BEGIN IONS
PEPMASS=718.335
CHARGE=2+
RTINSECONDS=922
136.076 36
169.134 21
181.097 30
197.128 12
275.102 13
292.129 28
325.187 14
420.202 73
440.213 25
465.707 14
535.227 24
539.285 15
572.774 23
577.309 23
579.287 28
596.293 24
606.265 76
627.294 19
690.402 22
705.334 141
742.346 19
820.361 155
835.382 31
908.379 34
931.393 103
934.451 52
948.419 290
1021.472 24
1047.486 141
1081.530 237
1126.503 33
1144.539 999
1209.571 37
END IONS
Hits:
* YQPVQDVADAC[Propionamide]R [0.70]
Measured neutral mass: 1434.655 Da
Peak labels:
y3: 420.202
y4: 535.227
y5: 606.265
y6: 705.334
y7: 820.361
y8: 948.419
y9: 1047.486
y10: 1144.539
y10(2+): 572.774
b2: 292.129
y8-NH3: 931.393
y8-H2O(2+): 465.707
b2-NH3: 275.102
internal PV-CO: 169.134
internal PV: 197.128
internal QPV: 325.187
internal PVQD: 440.213
internal PVQDV: 539.285
imm(Y): 136.076

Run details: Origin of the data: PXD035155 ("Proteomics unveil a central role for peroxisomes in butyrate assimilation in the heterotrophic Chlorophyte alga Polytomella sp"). The sample is from Polytomella sp. SAG 198.80. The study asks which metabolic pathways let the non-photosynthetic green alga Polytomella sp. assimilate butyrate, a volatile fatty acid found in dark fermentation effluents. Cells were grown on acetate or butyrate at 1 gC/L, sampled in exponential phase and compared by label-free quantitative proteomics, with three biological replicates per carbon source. Sample details: strain: SAG 198.80; material: cells; medium: HBP medium with butyrate (1 gC/L); time: exponential growth phase. Enzyme: trypsin. The spectra were recorded on Q Exactive HF.